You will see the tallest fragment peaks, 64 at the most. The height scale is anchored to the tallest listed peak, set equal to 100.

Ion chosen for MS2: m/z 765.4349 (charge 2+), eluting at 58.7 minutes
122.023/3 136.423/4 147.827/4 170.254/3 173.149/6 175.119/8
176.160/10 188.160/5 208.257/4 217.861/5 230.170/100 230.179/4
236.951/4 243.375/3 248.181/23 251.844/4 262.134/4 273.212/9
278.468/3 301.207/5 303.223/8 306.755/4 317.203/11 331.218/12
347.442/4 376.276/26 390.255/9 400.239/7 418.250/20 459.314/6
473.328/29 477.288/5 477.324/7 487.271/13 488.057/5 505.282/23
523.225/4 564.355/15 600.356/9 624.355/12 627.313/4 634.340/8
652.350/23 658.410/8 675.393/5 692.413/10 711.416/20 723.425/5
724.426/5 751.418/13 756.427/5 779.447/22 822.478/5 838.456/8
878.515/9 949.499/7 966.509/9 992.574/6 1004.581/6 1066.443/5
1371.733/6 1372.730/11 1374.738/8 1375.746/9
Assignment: [TMT6plex]-TSSFVSQSTK[TMT6plex]
Match confidence: high, 99%
Theoretical neutral mass: 1528.8503 Da | Precursor error: +3.3 ppm | Explained intensity: 58% | Cleavages seen: 9 of 9 | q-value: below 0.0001 | From protein: Polyglutamylase complex subunit TTLL1 (Ttll1, Q91V51) | Protein's organism: Mus musculus | Precursor neutral mass: 1528.855 Da | Order not shown by the fragments: none
Fragment ions: 230.17 = whole tag | 303.22 = a1 | 331.22 = b1 | 376.28 = y1 | 390.26 = a2 | 400.24 = b2-H2O | 418.25 = b2 | 459.31 = y2-H2O | 477.29 = a3 | 477.32 = y2 | 487.27 = b3-H2O | 505.28 = b3 | 564.36 = y3 | 624.36 = a4 | 634.34 = b4-H2O | 652.35 = b4 | 675.39 = y4-NH3 | 692.41 = y4 | 723.43 = a5 | 751.42 = b5 | 756.43 = prec-H2O++ | 779.45 = y5 | 838.46 = b6 | 878.52 = y6 | 966.51 = b7

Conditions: The sample analysed here came from Mus musculus. Recorded for this sample: material: spinal cord, Triton X-100 insoluble fraction; extract: 0.5% Triton X-100 insoluble fraction. The protease here was trypsin. Run on Orbitrap Fusion Lumos.